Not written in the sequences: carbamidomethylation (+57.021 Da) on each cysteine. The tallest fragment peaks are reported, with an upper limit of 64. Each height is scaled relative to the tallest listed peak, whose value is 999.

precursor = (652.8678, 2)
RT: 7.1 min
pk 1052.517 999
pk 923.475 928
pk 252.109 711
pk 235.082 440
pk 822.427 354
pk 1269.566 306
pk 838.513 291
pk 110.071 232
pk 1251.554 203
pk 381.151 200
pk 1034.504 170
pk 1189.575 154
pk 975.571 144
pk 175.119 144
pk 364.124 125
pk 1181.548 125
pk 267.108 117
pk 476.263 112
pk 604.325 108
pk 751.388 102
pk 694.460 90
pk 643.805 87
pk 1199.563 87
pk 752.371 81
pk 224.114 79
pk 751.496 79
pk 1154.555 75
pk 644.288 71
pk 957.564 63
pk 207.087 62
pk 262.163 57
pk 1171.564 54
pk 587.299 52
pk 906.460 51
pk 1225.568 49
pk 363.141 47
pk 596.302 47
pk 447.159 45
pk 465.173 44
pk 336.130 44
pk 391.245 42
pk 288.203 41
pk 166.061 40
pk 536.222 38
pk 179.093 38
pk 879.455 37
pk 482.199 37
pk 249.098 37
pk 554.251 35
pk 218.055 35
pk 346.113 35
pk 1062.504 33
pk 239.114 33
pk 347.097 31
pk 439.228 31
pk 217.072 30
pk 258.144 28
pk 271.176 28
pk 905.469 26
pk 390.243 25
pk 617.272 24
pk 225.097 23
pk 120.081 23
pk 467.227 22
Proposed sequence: LSEHSGPPIVIR
Estimated probability: 90%
Monoisotopic mass: 1303.7248 Da; Share of listed intensity explained: 14%; Backbone bonds with an ion: 6 of 11; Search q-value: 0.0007; Measured neutral mass: 1303.721 Da; Order not fixed by the main ion series: L1-E3, P7-V10
Fragment annotation: immonium H 110.071, y1 175.119, y2-NH3 271.176, y2 288.203, a4 439.228, b4 467.227, b5 554.251, y6 694.460, y8 838.513, y9-H2O 957.564, y9 975.571

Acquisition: Proteins were digested with trypsin. Instrument | Orbitrap Fusion Lumos.